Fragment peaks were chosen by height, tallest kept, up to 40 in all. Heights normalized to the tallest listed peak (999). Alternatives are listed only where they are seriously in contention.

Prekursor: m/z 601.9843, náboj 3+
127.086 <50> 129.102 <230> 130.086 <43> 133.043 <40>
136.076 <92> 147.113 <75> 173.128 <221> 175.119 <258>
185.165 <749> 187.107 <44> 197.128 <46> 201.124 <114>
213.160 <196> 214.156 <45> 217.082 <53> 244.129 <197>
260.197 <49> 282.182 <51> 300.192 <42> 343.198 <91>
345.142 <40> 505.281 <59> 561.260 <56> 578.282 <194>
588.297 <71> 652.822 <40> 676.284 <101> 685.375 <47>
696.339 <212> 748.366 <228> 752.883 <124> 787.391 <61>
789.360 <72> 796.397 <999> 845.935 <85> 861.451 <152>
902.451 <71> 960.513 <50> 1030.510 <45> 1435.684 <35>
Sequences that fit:
1. LVSLSEQQLIDC[Carbamidomethyl]SRR (prob. 99%)
Modified residues: carbamidomethylation on C12
Monoisotopic mass: 1802.9309 Da
Precursor error: +0.1 ppm
Intensity explained: 73%
Bonds covered: 8 of 14
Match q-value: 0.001
Order not shown by the fragments: Q7-D11, C12-R14
Matched peaks: 796.397 -> y13²⁺, 185.165 -> a2, 175.119 -> y1, 173.128 -> int. SL-CO, 696.339 -> y11²⁺, 213.160 -> b2, 578.282 -> y4, 752.883 -> y12²⁺, 201.124 -> int. SL, 676.284 -> y5-NH3, 845.935 -> y14²⁺, 789.360 -> y6-NH3, 902.451 -> y7-NH3, 588.297 -> y9²⁺, 787.391 -> y13-H2O²⁺, 561.260 -> y4-NH3, 217.082 -> int. SE, 282.182 -> b3-H2O, 1030.510 -> y8-NH3, 187.107 -> int. VS, 300.192 -> b3, 133.043 -> imm C(cam), 652.822 -> y10²⁺, 345.142 -> int. SEQ

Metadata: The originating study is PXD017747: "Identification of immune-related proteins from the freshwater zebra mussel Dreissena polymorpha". The sample analysed here came from Dreissena polymorpha. Proteolytic enzyme: trypsin. Tandem mass spectra were obtained on Q Exactive HF.